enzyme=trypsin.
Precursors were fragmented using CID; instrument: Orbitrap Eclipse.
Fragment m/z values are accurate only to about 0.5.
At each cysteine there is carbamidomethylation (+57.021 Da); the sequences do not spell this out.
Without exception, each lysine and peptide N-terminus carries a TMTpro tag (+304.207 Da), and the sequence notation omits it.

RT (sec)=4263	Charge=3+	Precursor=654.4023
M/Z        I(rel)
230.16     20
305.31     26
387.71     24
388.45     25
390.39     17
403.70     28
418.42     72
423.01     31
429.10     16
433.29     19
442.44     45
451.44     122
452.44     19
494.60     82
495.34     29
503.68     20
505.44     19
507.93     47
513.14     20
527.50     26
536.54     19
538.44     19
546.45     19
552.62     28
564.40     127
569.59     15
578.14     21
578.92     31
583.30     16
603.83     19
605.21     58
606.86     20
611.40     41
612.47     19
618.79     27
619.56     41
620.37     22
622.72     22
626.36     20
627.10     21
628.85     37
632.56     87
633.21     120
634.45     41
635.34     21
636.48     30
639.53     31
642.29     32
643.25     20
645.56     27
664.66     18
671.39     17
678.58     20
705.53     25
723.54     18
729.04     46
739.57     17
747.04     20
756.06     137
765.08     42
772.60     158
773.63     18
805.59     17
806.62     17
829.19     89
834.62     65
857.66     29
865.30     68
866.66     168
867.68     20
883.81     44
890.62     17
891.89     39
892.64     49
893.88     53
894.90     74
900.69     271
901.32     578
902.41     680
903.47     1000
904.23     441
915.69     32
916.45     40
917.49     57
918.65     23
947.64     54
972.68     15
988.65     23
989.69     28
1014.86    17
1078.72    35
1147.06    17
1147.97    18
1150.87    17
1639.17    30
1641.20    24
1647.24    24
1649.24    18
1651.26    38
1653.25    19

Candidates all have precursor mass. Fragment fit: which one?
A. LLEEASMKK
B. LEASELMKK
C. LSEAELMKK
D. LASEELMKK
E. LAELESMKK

C; LSEAELMKK.

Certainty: almost certain, 99%
Peak annotations: 451.44 is y1; 883.81 is y2; 442.44 is y2^2+; 507.93 is y3^2+; 564.40 is y4^2+; 729.04 is y7^2+; 772.60 is y8^2+; 418.42 is b1; 705.53 is b4; 834.62 is b5; 947.64 is b6; 1078.72 is b7; 756.06 is b8^2+; 866.66 is y2-NH3; 452.44 is y1 M+1; 867.68 is y2-NH3 M+1